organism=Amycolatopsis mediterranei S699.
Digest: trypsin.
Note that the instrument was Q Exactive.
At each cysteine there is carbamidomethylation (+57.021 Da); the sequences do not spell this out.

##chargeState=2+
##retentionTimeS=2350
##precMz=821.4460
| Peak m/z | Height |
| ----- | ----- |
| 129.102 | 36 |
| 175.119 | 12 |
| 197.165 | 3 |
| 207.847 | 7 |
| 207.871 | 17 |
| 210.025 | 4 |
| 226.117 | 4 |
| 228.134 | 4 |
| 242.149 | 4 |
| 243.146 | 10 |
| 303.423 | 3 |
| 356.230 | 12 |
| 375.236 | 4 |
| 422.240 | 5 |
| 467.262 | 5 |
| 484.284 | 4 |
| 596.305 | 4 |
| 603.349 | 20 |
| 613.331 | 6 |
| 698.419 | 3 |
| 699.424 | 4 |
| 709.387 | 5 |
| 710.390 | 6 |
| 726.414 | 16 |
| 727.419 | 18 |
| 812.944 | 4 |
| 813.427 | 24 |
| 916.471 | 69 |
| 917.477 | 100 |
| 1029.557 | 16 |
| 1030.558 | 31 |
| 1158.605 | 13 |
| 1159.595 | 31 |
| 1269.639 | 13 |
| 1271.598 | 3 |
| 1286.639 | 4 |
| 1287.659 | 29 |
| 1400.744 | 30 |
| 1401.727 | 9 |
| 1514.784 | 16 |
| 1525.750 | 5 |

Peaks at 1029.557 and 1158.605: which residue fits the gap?
The residue mass of glutamate (E) is 129.043, which matches the gap of 129.048.

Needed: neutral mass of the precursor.
1640.877 Da, where the mass equals 2 times (m/z − 1.00728).

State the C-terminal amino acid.
Arginine [R].

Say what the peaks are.
175.119 is y1, 375.236 is y3, 603.349 is y5, 916.471 is y8, 1029.557 is y9, 1158.605 is y10, 1286.639 is y11, 243.146 is b2, 356.230 is b3, 484.284 is b4, 613.331 is b5, 726.414 is b6, 1269.639 is y11-NH3, 226.117 is b2-NH3, 467.262 is b4-NH3, 596.305 is b5-NH3, 709.387 is b6-NH3, 698.419 is a6, 812.944 is p-NH3++

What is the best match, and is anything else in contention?
KNLQELPTDVESLR
Confidence: 0.99

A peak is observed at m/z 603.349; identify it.
The ion at m/z 603.349 is y5, corresponding to the last 5 residues (VESLR), charge 1+.